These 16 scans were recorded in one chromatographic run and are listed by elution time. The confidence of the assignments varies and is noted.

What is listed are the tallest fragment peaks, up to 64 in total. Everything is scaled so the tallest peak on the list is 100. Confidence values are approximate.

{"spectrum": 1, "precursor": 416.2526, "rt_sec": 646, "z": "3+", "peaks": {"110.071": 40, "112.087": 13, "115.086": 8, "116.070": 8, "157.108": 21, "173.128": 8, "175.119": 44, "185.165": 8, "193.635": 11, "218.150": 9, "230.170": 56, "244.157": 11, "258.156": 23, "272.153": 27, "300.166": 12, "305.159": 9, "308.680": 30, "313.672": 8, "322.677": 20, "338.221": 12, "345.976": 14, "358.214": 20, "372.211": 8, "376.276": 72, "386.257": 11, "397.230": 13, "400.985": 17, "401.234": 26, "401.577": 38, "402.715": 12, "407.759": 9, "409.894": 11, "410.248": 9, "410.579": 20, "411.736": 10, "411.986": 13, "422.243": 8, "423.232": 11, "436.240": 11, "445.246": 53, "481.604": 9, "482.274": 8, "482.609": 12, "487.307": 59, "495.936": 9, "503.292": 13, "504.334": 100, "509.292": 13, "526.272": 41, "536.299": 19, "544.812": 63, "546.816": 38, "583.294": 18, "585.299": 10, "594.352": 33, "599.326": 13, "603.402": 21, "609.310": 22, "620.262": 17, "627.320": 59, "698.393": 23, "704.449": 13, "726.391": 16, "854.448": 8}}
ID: RRTETVQK[+229.1629]
Posterior probability: 0.98
Chemical formula: C49[13C]4H96N17[15N]O16
Ion assignments:
112.087,Imm-R-NH3
157.108,b2²⁺
230.170,intact tag
244.157,y2-NH3²⁺
272.153,b4²⁺
313.672,b5-H2O²⁺
322.677,b5²⁺
372.211,b6²⁺
376.276,y1
397.230,b3-NH3
410.248,parent-H2O³⁺
410.579,parent-NH3³⁺
436.240,b7²⁺
487.307,y2-NH3
504.334,y2
526.272,b4-NH3
603.402,y3
627.320,b5-NH3
704.449,y4
726.391,b6-NH3
854.448,b7-NH3

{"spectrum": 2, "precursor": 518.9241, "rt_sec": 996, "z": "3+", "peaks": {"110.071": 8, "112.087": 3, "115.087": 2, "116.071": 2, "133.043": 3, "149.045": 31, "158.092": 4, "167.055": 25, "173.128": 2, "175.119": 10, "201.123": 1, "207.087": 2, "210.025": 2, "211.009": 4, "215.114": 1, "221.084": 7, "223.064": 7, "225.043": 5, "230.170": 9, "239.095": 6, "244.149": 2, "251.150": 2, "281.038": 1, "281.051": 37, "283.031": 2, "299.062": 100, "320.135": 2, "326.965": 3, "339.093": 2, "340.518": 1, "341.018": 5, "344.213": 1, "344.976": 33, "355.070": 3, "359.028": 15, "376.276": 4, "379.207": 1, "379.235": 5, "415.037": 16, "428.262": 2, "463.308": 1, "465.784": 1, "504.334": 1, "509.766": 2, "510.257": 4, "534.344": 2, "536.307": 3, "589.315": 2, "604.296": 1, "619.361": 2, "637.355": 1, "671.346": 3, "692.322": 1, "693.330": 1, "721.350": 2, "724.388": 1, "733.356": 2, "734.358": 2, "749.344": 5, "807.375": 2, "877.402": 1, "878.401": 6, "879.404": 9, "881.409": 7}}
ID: RGTIQDC[+57.0215]STC[+57.0215]K[+229.1629]
Posterior probability: 0.85
Chemical formula: C58[13C]4H108N19[15N]O22S2
Ion assignments:
112.087,Imm-R-NH3
133.043,Imm-C(cam)
158.092,b3²⁺
230.170,intact tag
376.276,y1
428.262,b4
536.307,y2
637.355,y3
671.346,b6
724.388,y4

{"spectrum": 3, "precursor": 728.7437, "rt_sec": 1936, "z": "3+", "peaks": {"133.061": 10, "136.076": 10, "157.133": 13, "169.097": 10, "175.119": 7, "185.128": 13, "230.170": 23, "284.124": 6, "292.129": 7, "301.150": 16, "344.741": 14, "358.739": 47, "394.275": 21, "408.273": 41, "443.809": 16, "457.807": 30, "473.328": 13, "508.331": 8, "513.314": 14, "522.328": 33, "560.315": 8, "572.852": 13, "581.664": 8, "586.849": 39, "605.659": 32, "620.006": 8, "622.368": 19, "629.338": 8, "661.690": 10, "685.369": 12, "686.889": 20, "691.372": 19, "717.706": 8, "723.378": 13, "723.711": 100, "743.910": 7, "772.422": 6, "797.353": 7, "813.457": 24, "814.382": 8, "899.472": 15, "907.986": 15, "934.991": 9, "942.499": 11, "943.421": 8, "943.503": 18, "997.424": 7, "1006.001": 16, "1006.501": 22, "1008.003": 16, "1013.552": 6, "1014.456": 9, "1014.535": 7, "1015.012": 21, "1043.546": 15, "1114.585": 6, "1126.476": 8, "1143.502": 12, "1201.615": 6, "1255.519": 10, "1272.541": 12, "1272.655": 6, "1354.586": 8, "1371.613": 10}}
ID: YQLSIHK[+229.1629]NPNASEPK[+229.1629]
Posterior probability: 0.30
Ion assignments:
136.076,Imm-Y
230.170,intact tag
292.129,b2
473.328,y2

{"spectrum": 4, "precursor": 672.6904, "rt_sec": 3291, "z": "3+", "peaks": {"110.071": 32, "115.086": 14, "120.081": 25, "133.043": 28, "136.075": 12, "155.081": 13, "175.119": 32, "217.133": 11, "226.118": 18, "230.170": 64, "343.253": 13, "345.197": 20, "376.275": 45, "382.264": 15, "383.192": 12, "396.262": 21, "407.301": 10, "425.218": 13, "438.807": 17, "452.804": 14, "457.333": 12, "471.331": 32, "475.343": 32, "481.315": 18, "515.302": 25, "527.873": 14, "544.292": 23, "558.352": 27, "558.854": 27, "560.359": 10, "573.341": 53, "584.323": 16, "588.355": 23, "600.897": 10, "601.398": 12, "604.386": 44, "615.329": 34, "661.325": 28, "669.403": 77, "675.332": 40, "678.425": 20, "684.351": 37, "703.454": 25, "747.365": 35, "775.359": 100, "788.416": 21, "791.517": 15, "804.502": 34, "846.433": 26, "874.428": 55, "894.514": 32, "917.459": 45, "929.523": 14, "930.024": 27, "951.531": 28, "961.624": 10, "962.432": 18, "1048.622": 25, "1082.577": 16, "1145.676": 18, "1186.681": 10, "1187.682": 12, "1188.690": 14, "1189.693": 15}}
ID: no peptide assigned

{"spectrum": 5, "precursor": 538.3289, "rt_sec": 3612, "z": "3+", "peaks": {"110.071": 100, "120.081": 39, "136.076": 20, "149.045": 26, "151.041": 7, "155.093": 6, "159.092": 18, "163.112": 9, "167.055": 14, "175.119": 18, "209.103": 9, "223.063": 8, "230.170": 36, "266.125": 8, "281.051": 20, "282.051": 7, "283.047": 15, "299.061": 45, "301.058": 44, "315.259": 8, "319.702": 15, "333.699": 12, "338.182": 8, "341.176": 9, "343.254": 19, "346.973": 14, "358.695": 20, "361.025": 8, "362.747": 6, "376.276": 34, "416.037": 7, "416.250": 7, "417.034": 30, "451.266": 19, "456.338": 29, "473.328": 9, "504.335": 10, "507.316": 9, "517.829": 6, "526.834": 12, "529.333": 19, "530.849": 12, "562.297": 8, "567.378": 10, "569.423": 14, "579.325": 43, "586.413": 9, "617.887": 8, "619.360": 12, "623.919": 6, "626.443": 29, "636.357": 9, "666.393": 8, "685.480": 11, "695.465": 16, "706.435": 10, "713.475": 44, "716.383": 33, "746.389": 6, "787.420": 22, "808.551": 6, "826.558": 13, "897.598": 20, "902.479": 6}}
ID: [+229.1629]-ILLGSLAHQIYR
Posterior probability: 0.99
Chemical formula: C72[13C]4H126N19[15N]O18; Termini: one end was not made by the enzyme
Ion assignments:
110.071,Imm-H
136.076,Imm-Y
175.119,y1
209.103,int(AH)
230.170,intact tag
266.125,int(HQ)
315.259,a1
338.182,y2
343.254,b1
358.695,y5²⁺
451.266,y3
456.338,b2
517.829,b8²⁺
562.297,y4-NH3
569.423,b3
579.325,y4
626.443,b4
685.480,a5
695.465,b5-H2O
713.475,b5
716.383,y5
787.420,y6
808.551,b6-H2O
826.558,b6
897.598,b7

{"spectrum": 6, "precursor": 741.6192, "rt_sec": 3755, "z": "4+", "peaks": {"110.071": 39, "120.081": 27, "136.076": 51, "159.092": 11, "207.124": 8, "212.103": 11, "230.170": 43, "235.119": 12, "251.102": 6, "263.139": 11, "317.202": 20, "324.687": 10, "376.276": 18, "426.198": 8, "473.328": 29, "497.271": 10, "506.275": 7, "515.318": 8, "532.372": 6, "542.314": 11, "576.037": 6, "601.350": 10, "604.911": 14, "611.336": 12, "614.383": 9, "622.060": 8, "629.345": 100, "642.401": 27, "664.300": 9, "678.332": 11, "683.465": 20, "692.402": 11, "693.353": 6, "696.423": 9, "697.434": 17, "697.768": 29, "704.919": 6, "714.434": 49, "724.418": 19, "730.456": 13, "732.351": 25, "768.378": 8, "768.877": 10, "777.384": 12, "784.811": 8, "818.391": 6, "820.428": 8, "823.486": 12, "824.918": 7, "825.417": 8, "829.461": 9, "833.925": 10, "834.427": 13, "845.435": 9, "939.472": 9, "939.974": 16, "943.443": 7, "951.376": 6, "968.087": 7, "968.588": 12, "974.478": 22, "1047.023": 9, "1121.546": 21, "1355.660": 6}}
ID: TGFHFC[+57.0215]GGSLISENWVVTAAHC[+57.0215]GVK[+229.1629]
Posterior probability: 0.60
Ion assignments:
110.071,Imm-H
120.081,Imm-F
159.092,Imm-W
230.170,intact tag
376.276,y1
532.372,y3
692.402,y4
829.461,y5
951.376,b9

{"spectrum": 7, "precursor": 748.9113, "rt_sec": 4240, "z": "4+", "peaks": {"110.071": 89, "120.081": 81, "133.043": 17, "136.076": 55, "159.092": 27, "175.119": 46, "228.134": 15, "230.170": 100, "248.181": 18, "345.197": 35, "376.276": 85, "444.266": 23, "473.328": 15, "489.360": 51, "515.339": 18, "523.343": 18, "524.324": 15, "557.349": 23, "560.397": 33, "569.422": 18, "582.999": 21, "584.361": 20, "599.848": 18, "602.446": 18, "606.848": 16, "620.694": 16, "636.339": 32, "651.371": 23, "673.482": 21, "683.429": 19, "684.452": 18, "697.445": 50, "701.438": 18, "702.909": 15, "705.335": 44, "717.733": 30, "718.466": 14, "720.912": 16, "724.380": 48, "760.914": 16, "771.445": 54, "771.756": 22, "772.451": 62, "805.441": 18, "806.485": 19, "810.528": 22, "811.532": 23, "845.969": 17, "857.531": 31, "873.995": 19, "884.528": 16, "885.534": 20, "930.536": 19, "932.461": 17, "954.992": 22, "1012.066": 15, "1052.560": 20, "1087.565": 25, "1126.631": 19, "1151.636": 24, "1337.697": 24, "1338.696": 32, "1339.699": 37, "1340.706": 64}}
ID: [+229.1629]-LTAVSVGVQGSGWGWLGFNK[+229.1629]EQGR via the M+1 peak
Posterior probability: 0.60
Ion assignments:
120.081,Imm-F
159.092,Imm-W
175.119,y1
230.170,intact tag
515.339,b3
683.429,b5-H2O
701.438,b5
760.914,y11²⁺
857.531,b7
1087.565,y18-H2O²⁺

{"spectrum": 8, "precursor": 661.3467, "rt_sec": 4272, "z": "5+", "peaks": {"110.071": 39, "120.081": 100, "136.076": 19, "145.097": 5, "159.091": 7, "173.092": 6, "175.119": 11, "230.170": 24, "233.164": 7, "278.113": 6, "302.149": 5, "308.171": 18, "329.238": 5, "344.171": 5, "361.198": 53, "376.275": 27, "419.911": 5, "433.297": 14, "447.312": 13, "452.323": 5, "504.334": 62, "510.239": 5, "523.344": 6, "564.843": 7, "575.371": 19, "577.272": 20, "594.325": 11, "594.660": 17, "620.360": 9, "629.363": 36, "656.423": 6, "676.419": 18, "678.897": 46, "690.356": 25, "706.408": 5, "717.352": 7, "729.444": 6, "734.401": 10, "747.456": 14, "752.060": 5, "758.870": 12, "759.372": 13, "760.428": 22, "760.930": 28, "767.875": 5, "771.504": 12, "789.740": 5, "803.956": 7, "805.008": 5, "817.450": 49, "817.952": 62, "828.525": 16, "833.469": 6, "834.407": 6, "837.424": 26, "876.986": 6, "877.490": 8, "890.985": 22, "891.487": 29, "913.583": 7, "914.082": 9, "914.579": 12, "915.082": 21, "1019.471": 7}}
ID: LGHVDQMTHPFGLTVFK[+229.1629]DNVFLTDWR
Posterior probability: 0.90
Chemical formula: C150[13C]4H229N38[15N]O40S
Ion assignments:
110.071,Imm-H
120.081,Imm-F
159.091,Imm-W
175.119,y1
230.170,intact tag
302.149,int(PFG)
308.171,b3
344.171,y2-NH3
361.198,y2
510.239,b9²⁺
577.272,y4
620.360,int(FK[+229.1629]D)
690.356,y5
717.352,b13²⁺
734.401,int(FK[+229.1629]DN)
758.870,b14-H2O²⁺
759.372,b14-H2O²⁺ iso1
767.875,b14²⁺
789.740,b19³⁺
837.424,y6
1019.471,b9

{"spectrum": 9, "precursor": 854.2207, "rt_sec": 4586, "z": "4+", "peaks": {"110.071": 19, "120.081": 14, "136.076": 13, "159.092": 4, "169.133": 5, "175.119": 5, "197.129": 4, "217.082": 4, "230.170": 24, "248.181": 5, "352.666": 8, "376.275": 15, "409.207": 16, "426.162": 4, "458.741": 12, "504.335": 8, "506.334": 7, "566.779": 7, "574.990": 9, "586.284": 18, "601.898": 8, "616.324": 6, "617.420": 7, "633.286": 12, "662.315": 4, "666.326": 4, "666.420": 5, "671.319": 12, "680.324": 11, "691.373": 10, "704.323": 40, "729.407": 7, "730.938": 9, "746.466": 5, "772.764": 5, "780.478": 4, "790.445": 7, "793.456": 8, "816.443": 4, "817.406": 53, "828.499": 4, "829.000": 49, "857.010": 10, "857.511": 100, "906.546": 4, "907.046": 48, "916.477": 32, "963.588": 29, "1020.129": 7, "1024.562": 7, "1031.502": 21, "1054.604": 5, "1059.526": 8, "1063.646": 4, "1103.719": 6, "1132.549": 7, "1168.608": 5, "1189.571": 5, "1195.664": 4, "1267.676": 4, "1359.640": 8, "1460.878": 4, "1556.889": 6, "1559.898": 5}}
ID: [+229.1629]-GSQGGLSQDFVEALK[+229.1629]AVVGSPHVSTASAVR via the M+1 peak
Posterior probability: 0.90
Chemical formula: C143[13C]8H248N40[15N]2O47
Ion assignments:
110.071,Imm-H
120.081,Imm-F
175.119,y1
230.170,intact tag
616.324,b5
691.373,y7
729.407,b6
790.445,y8
816.443,b7
1024.562,y10
1054.604,y19²⁺
1059.526,b9
1168.608,y12
1189.571,b10-NH3
1267.676,y13

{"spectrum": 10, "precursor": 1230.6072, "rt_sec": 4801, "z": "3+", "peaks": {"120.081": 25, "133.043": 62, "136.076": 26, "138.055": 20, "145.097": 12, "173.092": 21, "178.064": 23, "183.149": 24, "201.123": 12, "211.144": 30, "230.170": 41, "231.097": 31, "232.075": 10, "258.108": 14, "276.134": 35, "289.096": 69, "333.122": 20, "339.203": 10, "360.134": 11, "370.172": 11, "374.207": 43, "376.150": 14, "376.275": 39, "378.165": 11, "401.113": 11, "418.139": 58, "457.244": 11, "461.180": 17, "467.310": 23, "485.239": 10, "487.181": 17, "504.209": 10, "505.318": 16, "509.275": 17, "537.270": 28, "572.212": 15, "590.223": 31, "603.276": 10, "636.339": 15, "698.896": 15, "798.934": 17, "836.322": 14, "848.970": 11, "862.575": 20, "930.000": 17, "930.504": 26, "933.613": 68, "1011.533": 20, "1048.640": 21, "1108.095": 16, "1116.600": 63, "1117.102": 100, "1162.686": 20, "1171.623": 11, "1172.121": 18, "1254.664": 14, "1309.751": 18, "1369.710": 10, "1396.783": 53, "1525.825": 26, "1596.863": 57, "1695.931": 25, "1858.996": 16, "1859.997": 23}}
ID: TAC[+57.0215]QEYTVTEFQPLYYVAESFNDAK[+229.1629]EK[+229.1629]
Posterior probability: 0.99
Chemical formula: C161[13C]8H251N35[15N]2O53S
Ion assignments:
120.081,Imm-F
133.043,Imm-C(cam)
136.076,Imm-Y
145.097,a2
173.092,b2
183.149,int(PL-CO)
201.123,int(TV)
211.144,int(PL)
230.170,intact tag
231.097,int(TE)
232.075,int(AC[+57.0215])
258.108,int(QE)
276.134,int(FQ)
289.096,int(C[+57.0215]Q)
333.122,b3
339.203,int(QPL)
360.134,int(AC[+57.0215]Q)
374.207,int(PLY)
376.275,y1
378.165,int(TEF)
418.139,int(C[+57.0215]QE)
461.180,b4
467.310,y4²⁺
505.318,y2
537.270,int(PLYY)
572.212,b5-H2O
590.223,b5
636.339,int(PLYYV)
698.896,y8²⁺
798.934,y10²⁺
836.322,b7-H2O
862.575,y3
930.000,y12²⁺
930.504,y12²⁺ iso1
933.613,y4
1011.533,y13²⁺
1048.640,y5
1108.095,y15-NH3²⁺
1116.600,y15²⁺
1117.102,y15²⁺ iso1
1162.686,y6
1171.623,y16-H2O²⁺
1172.121,y16-NH3²⁺
1309.751,y7
1396.783,y8
1525.825,y9
1596.863,y10
1695.931,y11
1858.996,y12
1859.997,y12 iso1

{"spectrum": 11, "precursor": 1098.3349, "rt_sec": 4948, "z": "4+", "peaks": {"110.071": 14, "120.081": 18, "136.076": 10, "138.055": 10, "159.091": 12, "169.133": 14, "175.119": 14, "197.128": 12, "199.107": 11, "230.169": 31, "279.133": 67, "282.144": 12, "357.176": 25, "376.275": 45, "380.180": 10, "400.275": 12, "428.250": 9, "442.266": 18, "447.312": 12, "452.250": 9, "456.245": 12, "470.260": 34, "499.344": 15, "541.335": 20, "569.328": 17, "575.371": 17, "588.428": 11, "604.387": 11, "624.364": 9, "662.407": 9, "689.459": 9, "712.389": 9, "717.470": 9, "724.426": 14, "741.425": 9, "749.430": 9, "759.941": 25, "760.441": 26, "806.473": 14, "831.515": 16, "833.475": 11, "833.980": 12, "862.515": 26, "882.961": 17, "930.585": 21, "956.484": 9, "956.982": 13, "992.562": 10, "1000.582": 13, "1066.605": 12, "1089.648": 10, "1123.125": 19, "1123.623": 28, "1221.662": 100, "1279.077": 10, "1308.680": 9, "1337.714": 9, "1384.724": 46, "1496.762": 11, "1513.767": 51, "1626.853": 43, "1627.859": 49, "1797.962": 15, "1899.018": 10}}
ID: [+229.1629]-K[+229.1629]EPEDGRLVQYLLMNPTNDGGQWDMLVNIVEK[+229.1629] via the M+1 peak
Posterior probability: 0.85
Chemical formula: C186[13C]12H317N46[15N]3O58S2
Ion assignments:
136.076,Imm-Y
159.091,Imm-W
230.169,intact tag
376.275,y1
604.387,y3
717.470,y4
831.515,y5
930.585,y6
1000.582,b13²⁺
1123.125,b15²⁺
1123.623,b15²⁺ iso1
1308.680,y21²⁺
1384.724,b21-H2O²⁺

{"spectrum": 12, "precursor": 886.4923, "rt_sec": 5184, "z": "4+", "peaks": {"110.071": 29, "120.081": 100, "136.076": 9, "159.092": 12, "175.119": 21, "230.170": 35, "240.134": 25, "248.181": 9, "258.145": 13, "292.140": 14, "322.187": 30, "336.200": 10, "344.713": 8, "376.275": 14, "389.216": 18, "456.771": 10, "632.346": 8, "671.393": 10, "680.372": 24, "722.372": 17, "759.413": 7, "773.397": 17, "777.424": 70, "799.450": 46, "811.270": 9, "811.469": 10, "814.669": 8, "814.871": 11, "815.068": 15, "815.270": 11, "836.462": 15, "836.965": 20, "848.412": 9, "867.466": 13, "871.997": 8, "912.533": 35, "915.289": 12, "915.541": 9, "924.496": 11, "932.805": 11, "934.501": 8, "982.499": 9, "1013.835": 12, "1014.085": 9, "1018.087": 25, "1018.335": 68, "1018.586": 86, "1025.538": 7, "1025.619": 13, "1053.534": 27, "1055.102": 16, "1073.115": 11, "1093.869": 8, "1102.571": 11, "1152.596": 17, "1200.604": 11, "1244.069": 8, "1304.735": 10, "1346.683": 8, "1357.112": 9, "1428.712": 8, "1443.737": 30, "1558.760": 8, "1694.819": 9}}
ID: [+229.1629]-LVNDQIILVTPVTIVHEIDHESPLYALDR via the M+1 peak
Posterior probability: 0.90
Chemical formula: C158[13C]4H262N39[15N]O48
Ion assignments:
110.071,Imm-H
136.076,Imm-Y
175.119,y1
230.170,intact tag
671.393,b4
799.450,b5
912.533,b6
934.501,y8
1025.619,b7
1102.571,y19²⁺
1200.604,y10
1304.735,b21²⁺
1428.712,y12
1694.819,y14

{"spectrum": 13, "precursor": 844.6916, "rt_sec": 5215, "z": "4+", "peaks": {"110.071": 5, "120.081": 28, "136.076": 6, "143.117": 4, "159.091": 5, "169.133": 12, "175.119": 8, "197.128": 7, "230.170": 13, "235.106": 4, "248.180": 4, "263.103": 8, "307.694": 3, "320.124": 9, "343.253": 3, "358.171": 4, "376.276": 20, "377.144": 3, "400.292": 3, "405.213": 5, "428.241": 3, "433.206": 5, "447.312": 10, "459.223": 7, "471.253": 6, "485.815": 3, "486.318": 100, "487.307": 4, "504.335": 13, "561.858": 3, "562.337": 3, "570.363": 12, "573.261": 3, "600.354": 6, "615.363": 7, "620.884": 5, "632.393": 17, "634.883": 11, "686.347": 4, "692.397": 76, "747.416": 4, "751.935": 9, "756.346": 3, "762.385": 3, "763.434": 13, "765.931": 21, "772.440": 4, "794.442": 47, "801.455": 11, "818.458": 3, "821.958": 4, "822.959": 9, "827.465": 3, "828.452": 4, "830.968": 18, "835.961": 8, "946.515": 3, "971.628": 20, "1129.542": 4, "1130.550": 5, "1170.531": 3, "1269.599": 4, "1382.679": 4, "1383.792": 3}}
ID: FDGILGMGYPHISVNNVLPVFDNLMQQK[+229.1629]
Posterior probability: 0.90
Chemical formula: C151[13C]4H240N37[15N]O42S2
Ion assignments:
110.071,Imm-H
120.081,Imm-F
136.076,Imm-Y
230.170,intact tag
235.106,a2
263.103,b2
320.124,b3
376.276,y1
377.144,int(FDN)
405.213,a4
433.206,b4
459.223,int(PVFD)
487.307,y2-NH3
504.335,y2
615.363,y3-NH3
632.393,y3
686.347,int(PVFDNL)
763.434,y4
821.958,y12-H2O²⁺
830.968,y12²⁺
1170.531,b11-H2O

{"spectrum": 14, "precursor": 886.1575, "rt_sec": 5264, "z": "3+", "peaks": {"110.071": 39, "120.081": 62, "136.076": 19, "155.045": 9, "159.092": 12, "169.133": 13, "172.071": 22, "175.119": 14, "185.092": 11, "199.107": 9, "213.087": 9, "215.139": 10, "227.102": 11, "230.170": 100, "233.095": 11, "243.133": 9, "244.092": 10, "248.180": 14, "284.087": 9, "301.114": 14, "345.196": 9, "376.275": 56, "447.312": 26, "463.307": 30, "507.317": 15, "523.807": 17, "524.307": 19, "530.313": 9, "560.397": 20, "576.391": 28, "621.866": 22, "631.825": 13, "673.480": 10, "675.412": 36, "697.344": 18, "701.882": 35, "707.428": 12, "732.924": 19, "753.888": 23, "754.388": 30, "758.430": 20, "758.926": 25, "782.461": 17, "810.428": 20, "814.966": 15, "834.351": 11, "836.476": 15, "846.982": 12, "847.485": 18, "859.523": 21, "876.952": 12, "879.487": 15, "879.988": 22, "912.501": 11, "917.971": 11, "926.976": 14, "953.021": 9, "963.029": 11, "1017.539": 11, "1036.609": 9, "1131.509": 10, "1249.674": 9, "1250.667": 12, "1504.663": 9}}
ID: [+229.1629]-DMENDK[+229.1629]AMLIMTMLLAK[+229.1629] via the M+1 peak
Posterior probability: 0.99
Chemical formula: C107[13C]12H206N23[15N]3O32S4
Ion assignments:
230.170,intact tag
345.196,b1
376.275,y1
447.312,y2
560.397,y3
631.825,b7²⁺
673.480,y4
697.344,b8²⁺
732.924,y11²⁺
753.888,b9²⁺
754.388,b9²⁺ iso1
810.428,b10²⁺
834.351,b5
1036.609,y7

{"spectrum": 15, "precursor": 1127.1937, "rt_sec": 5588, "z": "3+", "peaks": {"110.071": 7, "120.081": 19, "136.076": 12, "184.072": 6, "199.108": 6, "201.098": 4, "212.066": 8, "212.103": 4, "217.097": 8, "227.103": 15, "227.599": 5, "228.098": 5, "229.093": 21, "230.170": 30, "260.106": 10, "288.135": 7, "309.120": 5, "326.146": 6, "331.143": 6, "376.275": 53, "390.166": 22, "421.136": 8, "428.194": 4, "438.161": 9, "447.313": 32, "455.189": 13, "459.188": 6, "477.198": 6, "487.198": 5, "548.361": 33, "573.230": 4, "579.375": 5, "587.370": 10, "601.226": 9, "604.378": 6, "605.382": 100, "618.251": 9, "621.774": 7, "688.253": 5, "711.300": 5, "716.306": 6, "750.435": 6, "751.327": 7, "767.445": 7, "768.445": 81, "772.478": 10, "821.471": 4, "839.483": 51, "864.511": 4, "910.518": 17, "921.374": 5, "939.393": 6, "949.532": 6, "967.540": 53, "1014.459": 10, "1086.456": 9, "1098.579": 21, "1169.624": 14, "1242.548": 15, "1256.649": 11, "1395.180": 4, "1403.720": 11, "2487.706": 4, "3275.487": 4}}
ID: NNPEYSSFFGVMGASSAMVFSAMGAAYGTAK[+229.1629]
Posterior probability: 0.99
Chemical formula: C147[13C]4H224N35[15N]O46S3
Ion assignments:
120.081,Imm-F
136.076,Imm-Y
199.108,int(PE-CO)
201.098,a2
212.066,b2-NH3
212.103,int(NP)
227.103,int(PE)
229.093,b2
230.170,intact tag
260.106,int(MGA)
309.120,b3-NH3
326.146,b3
331.143,int(AMGA)
376.275,y1
390.166,int(PEY)
438.161,b4-NH3
447.313,y2
455.189,b4
477.198,int(PEYS)
548.361,y3
587.370,y4-H2O
601.226,b5-NH3
605.382,y4
618.251,b5
688.253,b6-NH3
711.300,int(PEYSSF)
750.435,y5-H2O
768.445,y5
821.471,y6-H2O
839.483,y6
910.518,y7
921.374,b8-H2O
949.532,y8-H2O
967.540,y8
1086.456,b9
1098.579,y9
1169.624,y10
1242.548,b11
1256.649,y11
1403.720,y12

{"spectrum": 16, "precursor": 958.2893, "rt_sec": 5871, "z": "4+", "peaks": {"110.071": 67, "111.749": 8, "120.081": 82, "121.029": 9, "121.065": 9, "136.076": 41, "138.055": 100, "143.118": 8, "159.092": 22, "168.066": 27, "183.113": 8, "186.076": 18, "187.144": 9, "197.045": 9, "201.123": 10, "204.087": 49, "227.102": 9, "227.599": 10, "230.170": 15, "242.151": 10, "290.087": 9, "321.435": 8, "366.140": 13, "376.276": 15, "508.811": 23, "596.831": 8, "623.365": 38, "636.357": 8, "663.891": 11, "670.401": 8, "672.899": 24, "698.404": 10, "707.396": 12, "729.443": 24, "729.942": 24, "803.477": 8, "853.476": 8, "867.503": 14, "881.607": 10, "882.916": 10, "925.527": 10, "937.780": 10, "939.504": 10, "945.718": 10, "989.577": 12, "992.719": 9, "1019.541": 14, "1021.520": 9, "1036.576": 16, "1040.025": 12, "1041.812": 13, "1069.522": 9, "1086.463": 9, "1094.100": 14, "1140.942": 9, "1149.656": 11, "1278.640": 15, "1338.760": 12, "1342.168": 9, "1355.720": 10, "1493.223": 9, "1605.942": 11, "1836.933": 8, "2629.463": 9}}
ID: [+229.1629]-NK[+229.1629]LSDQTVLFQGAGEAALGIAHLVVMAMEK[+229.1629] via the M+1 peak
Posterior probability: 0.90
Chemical formula: C162[13C]12H289N40[15N]3O48S2
Ion assignments:
110.071,Imm-H
120.081,Imm-F
230.170,intact tag
242.151,int(ALG)
376.276,y1
508.811,b5²⁺
623.365,b7²⁺
636.357,y3
663.891,b8-H2O²⁺
672.899,b8²⁺
707.396,y4
729.443,b9²⁺
729.942,b9²⁺ iso1
1019.541,y7-NH3
1036.576,y7
1149.656,y8

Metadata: Sample: Mus musculus. Conditions of this sample: strain: C57BL/6N; sex: male and female mixed in TMT set. The proteins were cleaved with trypsin. Instrument and fragmentation method: Orbitrap Exploris 240, HCD.